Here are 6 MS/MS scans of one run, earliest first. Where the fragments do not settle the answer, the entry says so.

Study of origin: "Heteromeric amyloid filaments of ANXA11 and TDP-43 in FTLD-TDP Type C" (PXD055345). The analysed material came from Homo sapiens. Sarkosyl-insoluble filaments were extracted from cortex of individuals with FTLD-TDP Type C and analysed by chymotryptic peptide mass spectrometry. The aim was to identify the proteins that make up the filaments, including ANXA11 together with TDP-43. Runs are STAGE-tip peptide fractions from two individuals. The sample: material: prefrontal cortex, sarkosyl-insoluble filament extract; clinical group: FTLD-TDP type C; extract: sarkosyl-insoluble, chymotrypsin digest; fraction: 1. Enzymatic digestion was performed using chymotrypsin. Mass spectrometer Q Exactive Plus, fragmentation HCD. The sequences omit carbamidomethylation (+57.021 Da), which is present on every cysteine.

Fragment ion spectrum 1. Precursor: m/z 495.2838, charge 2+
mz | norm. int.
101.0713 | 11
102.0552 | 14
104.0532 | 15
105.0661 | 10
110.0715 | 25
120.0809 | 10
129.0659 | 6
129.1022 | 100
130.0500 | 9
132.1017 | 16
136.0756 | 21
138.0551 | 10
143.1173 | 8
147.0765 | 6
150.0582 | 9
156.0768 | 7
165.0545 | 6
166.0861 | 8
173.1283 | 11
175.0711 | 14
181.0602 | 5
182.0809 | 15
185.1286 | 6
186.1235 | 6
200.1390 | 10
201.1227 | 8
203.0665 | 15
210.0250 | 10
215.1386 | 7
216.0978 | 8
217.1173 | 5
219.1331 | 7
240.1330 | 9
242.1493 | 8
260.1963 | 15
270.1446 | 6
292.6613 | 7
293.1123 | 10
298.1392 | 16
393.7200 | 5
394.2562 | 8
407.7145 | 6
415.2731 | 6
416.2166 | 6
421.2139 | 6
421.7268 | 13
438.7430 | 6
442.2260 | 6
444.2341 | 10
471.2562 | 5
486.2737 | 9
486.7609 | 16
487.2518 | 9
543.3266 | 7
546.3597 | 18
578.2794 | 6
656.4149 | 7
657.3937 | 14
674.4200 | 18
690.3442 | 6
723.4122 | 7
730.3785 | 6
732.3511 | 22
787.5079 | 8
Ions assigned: 101.0713 imm Q, 132.1017 y1, 175.0711 a2, 203.0665 b2, 260.1963 y2, 298.1392 b3-18, 394.2562 y7^2, 416.2166 int. SLQS, 486.2737 parent-18^2, 546.3597 y5, 656.4149 y6-18, 657.3937 y6-17, 674.4200 y6, 730.3785 b7, 787.5079 y7
Suggested sequence: DSLQSKAKL
Estimated confidence: strong, 95%
Modifications: none | Theoretical neutral mass: 988.5553 Da | Precursor error: -2.3 ppm | Bonds covered: 5 of 8 | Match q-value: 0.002 | Neutral mass: 988.553 Da | Residues whose order the peaks leave open: D1-S2, S5-A7

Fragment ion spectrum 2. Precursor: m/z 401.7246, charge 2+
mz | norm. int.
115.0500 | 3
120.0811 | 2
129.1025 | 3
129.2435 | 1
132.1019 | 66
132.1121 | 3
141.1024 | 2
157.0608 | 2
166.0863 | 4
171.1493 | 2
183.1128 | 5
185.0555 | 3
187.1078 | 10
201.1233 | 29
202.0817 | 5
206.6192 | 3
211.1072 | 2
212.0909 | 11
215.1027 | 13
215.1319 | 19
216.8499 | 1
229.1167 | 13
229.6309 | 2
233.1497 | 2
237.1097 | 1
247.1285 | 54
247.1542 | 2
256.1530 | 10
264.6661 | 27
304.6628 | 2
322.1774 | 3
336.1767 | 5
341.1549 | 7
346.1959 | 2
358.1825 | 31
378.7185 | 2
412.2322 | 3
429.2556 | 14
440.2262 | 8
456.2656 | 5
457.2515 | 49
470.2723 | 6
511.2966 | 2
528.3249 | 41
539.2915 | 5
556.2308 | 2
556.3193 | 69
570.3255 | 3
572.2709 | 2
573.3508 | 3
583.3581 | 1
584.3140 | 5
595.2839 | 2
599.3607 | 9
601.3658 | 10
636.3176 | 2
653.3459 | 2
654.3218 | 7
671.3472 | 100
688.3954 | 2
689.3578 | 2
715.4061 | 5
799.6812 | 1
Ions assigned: 132.1019 y1, 185.0555 b2-17, 187.1078 int. VD-28, 202.0817 b2, 215.1027 int. VD, 229.1167 y2-18, 247.1285 y2, 336.1767 b6^2, 341.1549 b3-17, 346.1959 y3, 358.1825 b3, 429.2556 a4, 440.2262 b4-17, 457.2515 b4, 470.2723 int. RVVD, 528.3249 a5, 539.2915 b5-17, 556.3193 b5, 583.3581 y5-18, 601.3658 y5, 654.3218 b6-17, 671.3472 b6, 715.4061 y6
Suggested sequence: SNRVVDL
Estimated confidence: strong, 95%
Modifications: none | Theoretical neutral mass: 801.4345 Da | Precursor error: +0.2 ppm | Bonds covered: 6 of 6 | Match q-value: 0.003 | Neutral mass: 801.435 Da | Residues whose order the peaks leave open: none

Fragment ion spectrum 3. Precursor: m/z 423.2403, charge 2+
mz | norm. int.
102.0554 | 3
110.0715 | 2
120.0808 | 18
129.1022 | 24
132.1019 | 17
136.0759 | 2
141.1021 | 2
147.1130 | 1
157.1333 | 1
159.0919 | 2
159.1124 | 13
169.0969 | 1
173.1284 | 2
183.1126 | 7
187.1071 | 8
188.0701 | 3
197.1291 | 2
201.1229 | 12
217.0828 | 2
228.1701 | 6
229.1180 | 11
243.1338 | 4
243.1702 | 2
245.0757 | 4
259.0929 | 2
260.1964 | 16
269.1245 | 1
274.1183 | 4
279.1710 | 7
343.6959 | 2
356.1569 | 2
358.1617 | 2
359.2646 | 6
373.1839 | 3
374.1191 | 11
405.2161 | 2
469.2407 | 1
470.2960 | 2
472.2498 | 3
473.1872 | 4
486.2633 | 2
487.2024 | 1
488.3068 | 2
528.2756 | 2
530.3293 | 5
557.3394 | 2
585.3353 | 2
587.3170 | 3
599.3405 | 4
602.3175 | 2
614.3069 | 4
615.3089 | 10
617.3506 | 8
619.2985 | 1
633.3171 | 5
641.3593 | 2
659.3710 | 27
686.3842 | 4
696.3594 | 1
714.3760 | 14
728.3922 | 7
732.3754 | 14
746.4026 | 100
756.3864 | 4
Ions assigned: 102.0554 imm E, 132.1019 y1, 159.1124 a2, 169.0969 b2-18, 187.1071 b2, 217.0828 int. SE, 243.1338 y2-18, 373.1839 int. SER, 472.2498 b4, 486.2633 int. SERL, 528.2756 int. ERLE, 530.3293 y4, 557.3394 a5, 585.3353 b5, 641.3593 y5-18, 659.3710 y5, 686.3842 a6, 696.3594 b6-18, 714.3760 b6, 728.3922 y6-18, 746.4026 y6
Suggested sequence: VSERLEL
Estimated confidence: very strong, 98%
Modifications: none | Theoretical neutral mass: 844.4654 Da | Precursor error: +0.7 ppm | Bonds covered: 6 of 6 | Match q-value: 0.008 | Neutral mass: 844.466 Da | Residues whose order the peaks leave open: none
Likely also present: LDEEVKL (2+, m/z 423.23): 229.1180 b2, 260.1964 y2, 358.1617 b3, 359.2646 y3, 487.2024 b4, 488.3068 y4, 617.3506 y5, 732.3754 y6

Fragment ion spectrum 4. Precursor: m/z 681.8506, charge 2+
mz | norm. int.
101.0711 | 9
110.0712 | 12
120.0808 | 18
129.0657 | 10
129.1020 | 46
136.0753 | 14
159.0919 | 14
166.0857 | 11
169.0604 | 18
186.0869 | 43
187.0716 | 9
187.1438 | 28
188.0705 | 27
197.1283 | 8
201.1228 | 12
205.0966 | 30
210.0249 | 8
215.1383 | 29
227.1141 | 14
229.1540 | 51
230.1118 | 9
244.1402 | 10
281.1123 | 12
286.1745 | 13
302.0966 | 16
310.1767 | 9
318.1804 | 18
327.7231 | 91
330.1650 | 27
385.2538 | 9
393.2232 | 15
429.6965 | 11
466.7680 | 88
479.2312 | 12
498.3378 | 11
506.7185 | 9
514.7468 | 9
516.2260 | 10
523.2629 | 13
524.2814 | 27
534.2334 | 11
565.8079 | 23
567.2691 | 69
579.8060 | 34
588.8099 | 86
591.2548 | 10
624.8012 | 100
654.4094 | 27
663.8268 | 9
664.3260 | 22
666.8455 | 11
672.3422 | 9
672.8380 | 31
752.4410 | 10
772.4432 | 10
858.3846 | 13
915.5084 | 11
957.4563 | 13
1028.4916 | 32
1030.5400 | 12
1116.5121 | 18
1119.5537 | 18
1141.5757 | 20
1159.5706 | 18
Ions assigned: 101.0711 imm Q, 159.0919 imm W, 205.0966 y1, 227.1141 b2-17, 244.1402 b2, 318.1804 y2, 429.6965 b7-17^2, 479.2312 b8-17^2, 514.7468 b9-17^2, 523.2629 b9^2, 579.8060 b10^2, 591.2548 b5, 672.8380 parent-18^2, 772.4432 y6, 858.3846 b7-17, 957.4563 b8-17, 1028.4916 b9-17, 1119.5537 y9, 1141.5757 b10-17
Suggested sequence: SRMSERQVALW
Estimated confidence: strong, 85%
Modifications: none | Theoretical neutral mass: 1361.6874 Da | Precursor error: -0.6 ppm | Bonds covered: 4 of 10 | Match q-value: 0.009 | Neutral mass: 1361.687 Da | Residues whose order the peaks leave open: S1-R2, M3-E5, R6-A9

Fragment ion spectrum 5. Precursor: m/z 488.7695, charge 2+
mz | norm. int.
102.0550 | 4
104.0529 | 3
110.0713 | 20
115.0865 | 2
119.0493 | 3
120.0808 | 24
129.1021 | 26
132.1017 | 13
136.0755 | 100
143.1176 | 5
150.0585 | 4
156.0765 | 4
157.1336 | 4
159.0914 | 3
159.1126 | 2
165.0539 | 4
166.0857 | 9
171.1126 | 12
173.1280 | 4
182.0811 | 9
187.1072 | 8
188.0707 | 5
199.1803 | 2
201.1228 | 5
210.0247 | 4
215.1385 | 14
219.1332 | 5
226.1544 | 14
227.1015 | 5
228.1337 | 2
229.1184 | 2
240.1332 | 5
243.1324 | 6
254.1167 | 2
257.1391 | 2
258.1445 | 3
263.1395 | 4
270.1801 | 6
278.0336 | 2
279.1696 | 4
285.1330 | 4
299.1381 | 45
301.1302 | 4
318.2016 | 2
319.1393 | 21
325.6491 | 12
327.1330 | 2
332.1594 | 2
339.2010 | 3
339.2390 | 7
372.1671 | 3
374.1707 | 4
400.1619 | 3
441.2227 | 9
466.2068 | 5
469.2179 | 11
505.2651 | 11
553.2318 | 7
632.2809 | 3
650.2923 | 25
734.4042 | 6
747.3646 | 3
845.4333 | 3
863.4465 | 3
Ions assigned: 102.0550 imm E, 120.0808 imm F, 132.1017 y1, 215.1385 a2, 243.1324 b2, 279.1696 y2, 505.2651 y4, 734.4042 y6, 845.4333 b7, 863.4465 y7
Suggested sequence: LETKPEFL
Estimated confidence: moderate, 80%
Neutral mass: 975.524 Da

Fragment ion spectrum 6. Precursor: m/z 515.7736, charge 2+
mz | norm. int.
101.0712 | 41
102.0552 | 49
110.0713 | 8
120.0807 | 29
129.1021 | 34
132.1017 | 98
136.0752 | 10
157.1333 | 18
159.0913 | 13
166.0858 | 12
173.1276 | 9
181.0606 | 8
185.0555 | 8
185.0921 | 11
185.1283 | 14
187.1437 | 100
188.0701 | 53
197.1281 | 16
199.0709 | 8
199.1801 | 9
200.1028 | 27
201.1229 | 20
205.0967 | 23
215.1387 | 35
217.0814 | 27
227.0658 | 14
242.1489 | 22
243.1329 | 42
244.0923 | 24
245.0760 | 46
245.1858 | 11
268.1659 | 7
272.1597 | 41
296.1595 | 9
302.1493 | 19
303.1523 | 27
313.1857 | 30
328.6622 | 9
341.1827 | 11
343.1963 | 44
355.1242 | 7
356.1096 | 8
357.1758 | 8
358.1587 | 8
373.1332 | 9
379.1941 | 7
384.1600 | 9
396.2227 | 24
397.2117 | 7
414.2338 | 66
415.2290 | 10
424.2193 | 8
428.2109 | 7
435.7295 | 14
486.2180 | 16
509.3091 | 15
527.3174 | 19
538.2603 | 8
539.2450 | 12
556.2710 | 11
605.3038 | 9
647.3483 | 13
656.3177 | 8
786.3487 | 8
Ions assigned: 101.0712 imm Q, 102.0552 imm E, 132.1017 y1, 187.1437 a2, 197.1281 b2-18, 215.1387 b2, 243.1329 y2-18, 313.1857 int. IQA, 343.1963 b3, 355.1242 int. QDE-18, 357.1758 int. LQD, 358.1587 y3-18, 373.1332 int. QDE, 396.2227 b4-18, 397.2117 b4-17, 414.2338 b4, 428.2109 int. ALQD, 486.2180 y4-18, 509.3091 b5-18, 527.3174 b5
Suggested sequence: TIQALQDEL
Estimated confidence: strong, 95%
Modifications: none | Theoretical neutral mass: 1029.5342 Da | Precursor error: -1.5 ppm | Bonds covered: 5 of 8 | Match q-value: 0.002 | Neutral mass: 1029.533 Da | Residues whose order the peaks leave open: T1-I2, Q6-E8